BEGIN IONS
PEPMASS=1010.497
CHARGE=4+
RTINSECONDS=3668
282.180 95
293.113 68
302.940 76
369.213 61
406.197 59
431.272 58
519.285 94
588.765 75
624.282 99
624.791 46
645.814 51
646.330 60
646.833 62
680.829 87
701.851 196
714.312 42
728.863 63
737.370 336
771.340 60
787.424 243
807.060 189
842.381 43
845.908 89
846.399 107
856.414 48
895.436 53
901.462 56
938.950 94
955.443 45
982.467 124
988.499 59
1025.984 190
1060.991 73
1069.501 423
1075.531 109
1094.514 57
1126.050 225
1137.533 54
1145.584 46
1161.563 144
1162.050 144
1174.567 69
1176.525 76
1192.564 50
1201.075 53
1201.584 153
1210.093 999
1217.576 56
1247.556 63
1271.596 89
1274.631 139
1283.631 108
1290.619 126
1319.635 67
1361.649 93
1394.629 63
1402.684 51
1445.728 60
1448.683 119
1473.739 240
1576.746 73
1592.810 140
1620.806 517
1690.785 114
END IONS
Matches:
  LLYEIQNRDEQAFPALSSSSVNQSASQSSNPC[+57.0215]VQRK (99%)
Chemical formula: C169H272N52O61S; Calculated monoisotopic mass: 4037.9501 Da; Explained intensity: 79%; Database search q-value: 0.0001; Protein: OTU domain-containing protein 4 (OTUD4, Q01804); Organism: Homo sapiens; Observed mass: 4037.959 Da
Peak annotations:
1210.093 y23(2+)
1620.806 b13
1069.501 y20(2+)
737.370 b12(2+)
787.424 y6
1473.739 b12
1126.050 y21(2+)
701.851 b11(2+)
1025.984 y19(2+)
807.060 y23(3+)
1201.584 y23-NH3(2+)
1161.563 y22(2+)
1592.810 a13
1274.631 b10
1290.619 y11
982.467 y18(2+)
1448.683 y13
1690.785 y15
1075.531 y9
1283.631 y24(2+)
282.180 int(PAL)
938.950 y17(2+)
519.285 b4
1361.649 y12
1271.596 y34(3+)
845.908 y15(2+)
1576.746 y14
1060.991 y20-NH3(2+)
293.113 int(YE)
728.863 b12-NH3(2+)
369.213 int(PALS)
406.197 int(LYE)
988.499 y8
431.272 y3
901.462 y7
1201.075 y23-H2O(2+)
895.436 y16(2+)
1402.684 b11
645.814 y11(2+)
1145.584 b9

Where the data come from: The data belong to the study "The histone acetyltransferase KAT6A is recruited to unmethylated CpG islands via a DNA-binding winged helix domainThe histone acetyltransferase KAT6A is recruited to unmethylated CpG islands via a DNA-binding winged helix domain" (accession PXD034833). Species sampled: Homo sapiens. Sample conditions: strain: HEK293; material: cells; extract: FLAG immunoprecipitation. Protein cleavage by trypsin. Data were collected with HCD fragmentation on Q Exactive HF.